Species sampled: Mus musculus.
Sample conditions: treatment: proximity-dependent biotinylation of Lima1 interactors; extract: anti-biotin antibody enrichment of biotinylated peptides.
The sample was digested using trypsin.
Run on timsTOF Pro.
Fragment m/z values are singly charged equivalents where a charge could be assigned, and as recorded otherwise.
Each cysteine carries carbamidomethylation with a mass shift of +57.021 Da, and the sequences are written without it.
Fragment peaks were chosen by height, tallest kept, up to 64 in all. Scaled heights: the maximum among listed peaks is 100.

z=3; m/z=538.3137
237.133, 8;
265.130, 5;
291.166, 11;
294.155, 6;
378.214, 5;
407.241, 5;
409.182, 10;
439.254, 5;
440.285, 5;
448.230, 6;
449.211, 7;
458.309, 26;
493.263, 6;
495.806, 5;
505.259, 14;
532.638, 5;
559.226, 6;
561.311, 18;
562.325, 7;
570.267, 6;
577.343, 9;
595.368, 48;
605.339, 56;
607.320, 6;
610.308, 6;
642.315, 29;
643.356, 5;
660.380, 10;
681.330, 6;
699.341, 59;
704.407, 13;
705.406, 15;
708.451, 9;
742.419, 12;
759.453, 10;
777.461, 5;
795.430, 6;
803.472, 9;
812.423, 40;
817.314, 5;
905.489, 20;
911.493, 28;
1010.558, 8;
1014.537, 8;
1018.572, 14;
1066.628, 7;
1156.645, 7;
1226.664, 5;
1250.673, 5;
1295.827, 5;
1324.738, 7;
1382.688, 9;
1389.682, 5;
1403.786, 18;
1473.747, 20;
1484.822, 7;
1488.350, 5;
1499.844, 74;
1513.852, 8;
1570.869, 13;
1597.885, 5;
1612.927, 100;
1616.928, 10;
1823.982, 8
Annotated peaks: 458.309 = y4; 532.638 = precursor-NH3^3; 595.368 = y5; 643.356 = b5; 708.451 = y6; 742.419 = b6; 905.489 = b7; 1018.572 = b8; 1226.664 = b10; 1499.844 = y12; 1612.927 = precursor
Assignment: LPFREVYLHAIVR
ID confidence: almost certain
Formula: C77H121N21O17
Theoretical neutral mass: 1611.9249 Da
Mass error: -3.5 ppm
Explained intensity: 35%
From protein: Valine--tRNA ligase (Vars1, Q9Z1Q9)
Position in protein: 843-855
Protein's organism: Mus musculus
Neutral mass: 1611.919 Da
Order not fixed by the main ion series: P2-E5, I11-R13